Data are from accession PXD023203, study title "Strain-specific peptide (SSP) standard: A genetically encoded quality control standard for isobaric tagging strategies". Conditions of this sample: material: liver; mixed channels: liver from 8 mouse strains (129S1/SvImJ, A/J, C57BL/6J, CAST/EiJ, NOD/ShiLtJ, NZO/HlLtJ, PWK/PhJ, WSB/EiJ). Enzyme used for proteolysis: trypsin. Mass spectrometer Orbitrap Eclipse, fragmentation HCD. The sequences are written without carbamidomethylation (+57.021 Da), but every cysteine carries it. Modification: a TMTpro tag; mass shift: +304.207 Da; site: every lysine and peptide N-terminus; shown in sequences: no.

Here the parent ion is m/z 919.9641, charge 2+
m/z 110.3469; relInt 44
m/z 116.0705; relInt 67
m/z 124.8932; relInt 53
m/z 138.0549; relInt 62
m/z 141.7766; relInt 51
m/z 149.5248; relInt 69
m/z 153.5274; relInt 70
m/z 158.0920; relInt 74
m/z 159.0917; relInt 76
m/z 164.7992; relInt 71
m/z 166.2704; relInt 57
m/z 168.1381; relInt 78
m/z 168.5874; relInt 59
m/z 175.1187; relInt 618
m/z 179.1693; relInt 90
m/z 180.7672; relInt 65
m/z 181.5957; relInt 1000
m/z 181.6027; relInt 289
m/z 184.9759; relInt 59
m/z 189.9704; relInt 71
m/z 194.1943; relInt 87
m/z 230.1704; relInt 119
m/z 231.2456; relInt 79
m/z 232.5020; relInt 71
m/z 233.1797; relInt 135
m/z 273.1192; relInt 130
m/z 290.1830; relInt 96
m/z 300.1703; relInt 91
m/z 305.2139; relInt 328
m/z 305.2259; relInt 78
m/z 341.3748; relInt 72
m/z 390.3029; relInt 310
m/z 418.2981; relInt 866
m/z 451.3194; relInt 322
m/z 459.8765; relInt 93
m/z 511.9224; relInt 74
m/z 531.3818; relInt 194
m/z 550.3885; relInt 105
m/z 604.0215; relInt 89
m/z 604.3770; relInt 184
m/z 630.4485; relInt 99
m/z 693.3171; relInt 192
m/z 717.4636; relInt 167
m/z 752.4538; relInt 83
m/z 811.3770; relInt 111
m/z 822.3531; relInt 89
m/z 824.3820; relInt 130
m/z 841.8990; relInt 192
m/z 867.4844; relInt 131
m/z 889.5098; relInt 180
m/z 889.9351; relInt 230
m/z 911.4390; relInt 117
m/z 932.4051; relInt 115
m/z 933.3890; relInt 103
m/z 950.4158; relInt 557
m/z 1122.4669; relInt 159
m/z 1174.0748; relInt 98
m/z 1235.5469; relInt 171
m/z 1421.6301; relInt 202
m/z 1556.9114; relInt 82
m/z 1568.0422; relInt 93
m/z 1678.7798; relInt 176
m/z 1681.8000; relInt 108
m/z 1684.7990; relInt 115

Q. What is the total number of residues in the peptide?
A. The peptide has 14 residues.

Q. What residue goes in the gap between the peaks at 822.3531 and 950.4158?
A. With a residue mass of 128.0586, glutamine (Q) matches the gap of 128.0627.

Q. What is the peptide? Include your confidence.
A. {"LWLGDQEGSSTADR": "firm, 99%"}

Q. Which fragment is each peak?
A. y1 (175.1187), y7 (693.3171), y8 (822.3531), y9 (950.4158), y11 (1122.4669), y12 (1235.5469), y13 (1421.6301), b1 (418.2981), b2 (604.3770), b3 (717.4636), b5 (889.5098), y1-NH3 (158.0920), y2-NH3 (273.1192), y9-H2O (932.4051), y9-NH3 (933.3890), a1 (390.3029), int(WL) (300.1703), imm(W) (159.0917), whole tag (305.2139)